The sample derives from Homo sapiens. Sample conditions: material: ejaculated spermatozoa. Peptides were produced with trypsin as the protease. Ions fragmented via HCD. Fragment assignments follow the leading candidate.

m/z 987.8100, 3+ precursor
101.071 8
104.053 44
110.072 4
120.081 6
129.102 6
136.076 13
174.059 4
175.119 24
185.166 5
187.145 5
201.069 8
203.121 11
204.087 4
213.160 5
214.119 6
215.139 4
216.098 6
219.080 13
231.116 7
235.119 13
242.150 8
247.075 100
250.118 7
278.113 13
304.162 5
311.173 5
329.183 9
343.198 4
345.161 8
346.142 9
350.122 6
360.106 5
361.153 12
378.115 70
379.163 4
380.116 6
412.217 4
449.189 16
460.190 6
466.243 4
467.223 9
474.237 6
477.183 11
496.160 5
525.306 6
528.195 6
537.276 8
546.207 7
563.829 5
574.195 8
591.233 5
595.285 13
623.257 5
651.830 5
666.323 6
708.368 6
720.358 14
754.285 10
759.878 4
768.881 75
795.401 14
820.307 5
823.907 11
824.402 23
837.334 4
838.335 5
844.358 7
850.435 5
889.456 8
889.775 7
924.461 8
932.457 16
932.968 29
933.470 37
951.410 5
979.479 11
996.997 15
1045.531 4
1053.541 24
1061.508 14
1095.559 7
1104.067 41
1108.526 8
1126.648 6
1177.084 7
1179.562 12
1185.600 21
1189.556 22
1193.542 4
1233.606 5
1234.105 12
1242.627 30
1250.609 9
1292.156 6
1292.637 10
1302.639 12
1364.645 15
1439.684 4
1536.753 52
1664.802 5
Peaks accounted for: 247.075 is b2, 768.881 is y12++, 378.115 is b3, 1536.753 is y12, 104.053 is imm. M, 1104.067 is y18++, 933.470 is y15++ isotope, 1242.627 is y20++, 932.968 is y15++, 1053.541 is y17++, 175.119 is y1, 824.402 is y13-NH3++, 1189.556 is y9, 1185.600 is y19++, 449.189 is a4, 932.457 is y7, 996.997 is y16++, 795.401 is y6, 1061.508 is y8, 720.358 is y11++, 136.076 is imm. Y, 595.285 is y4, 235.119 is PH internal, 219.080 is a2, 278.113 is NY internal, 361.153 is NYT-H2O internal, 1234.105 is y20-NH3++, 1302.639 is y10, 477.183 is b4, 203.121 is MV-CO internal, 823.907 is y13-H2O++, 754.285 is b6, 346.142 is DMV internal, 467.223 is y3, 329.183 is IQS internal, 574.195 is b5-NH3, 889.456 is y14++, 242.150 is IQ internal, 101.071 is imm. Q, 345.161 is MVN internal, 924.461 is y15-NH3++, 1095.559 is y18-NH3++, 231.116 is MV internal, 1177.084 is y19-NH3++, 250.118 is NY-CO internal, 350.122 is a3, 708.368 is y5, 1292.156 is y21++, 216.098 is QS internal, 214.119 is VN internal, 1233.606 is y20-H2O++, 360.106 is b3-H2O, 651.830 is y10++, 1664.802 is y13, 591.233 is b5, 311.173 is IQS-H2O internal, 951.410 is b8-NH3, 304.162 is y2, 838.335 is b7-H2O isotope, 187.145 is TI-CO internal, 110.072 is imm. H, 837.334 is b7-H2O, 379.163 is NYT internal, 1439.684 is y11, 759.878 is y12-H2O++, 343.198 is TIQ internal, 466.243 is HSIQ internal, 215.139 is TI internal
Best hit: MDMVNYTIQSLQPHLQEHSIQYER as its M+1 isotope
Match confidence: good
Close rivals: none close
Elemental formula: C128H198N36O41S2
Calculated monoisotopic mass: 2959.3957 Da
Explained intensity: 83%
Protein match: T-complex protein 11 homolog (TCP11, Q8WWU5)
Protein positions: 204-227
Protein's organism: Homo sapiens
Precursor neutral mass: 2960.408 Da (M+1 peak)